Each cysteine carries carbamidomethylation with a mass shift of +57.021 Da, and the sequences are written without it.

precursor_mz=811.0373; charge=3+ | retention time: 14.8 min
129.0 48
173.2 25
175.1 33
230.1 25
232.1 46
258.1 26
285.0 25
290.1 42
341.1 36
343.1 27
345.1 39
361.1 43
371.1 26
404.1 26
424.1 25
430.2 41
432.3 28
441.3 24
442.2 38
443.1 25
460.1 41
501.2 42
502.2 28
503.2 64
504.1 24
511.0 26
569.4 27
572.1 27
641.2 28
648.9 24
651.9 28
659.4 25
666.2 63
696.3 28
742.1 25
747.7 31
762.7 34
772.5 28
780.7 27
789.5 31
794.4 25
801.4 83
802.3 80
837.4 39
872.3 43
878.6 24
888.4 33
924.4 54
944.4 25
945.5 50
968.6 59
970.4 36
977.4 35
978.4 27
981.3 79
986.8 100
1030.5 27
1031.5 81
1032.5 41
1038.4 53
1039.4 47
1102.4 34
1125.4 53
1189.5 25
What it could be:
1) VTTSAPENSGSSTSSGGSGNYGTIGR, confident
Chemical formula: C96H155N31O43
Calculated mass: 2430.0895 Da
Precursor error: +0.2 ppm
Cleavages seen: 13 of 25
Protein: Protein enabled (ena, Q8T4F7)
Protein positions: 806-831
Fragment annotation: y21(2+) (986.8) | b11 (1031.5) | y10 (981.3) | y5 (503.2) | y6 (666.2) | y9 (924.4) | y11 (1038.4) | y12 (1125.4) | y2 (232.1) | b5 (460.1) | b11 isotope (1032.5) | y3 (345.1) | y8 (837.4) | b5-H2O (442.2) | y1 (175.1) | a5 (432.3) | b4-H2O (371.1) | b10 (944.4) | y3(2+) or a2 (173.2) | y5 isotope (504.1)

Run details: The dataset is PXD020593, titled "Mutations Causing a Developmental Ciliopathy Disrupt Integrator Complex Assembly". The study covers Drosophila melanogaster and Homo sapiens. The enzyme used for digestion was trypsin. Measured on Orbitrap Fusion. Fragment masses are of low resolution, good to about 0.5 m/z.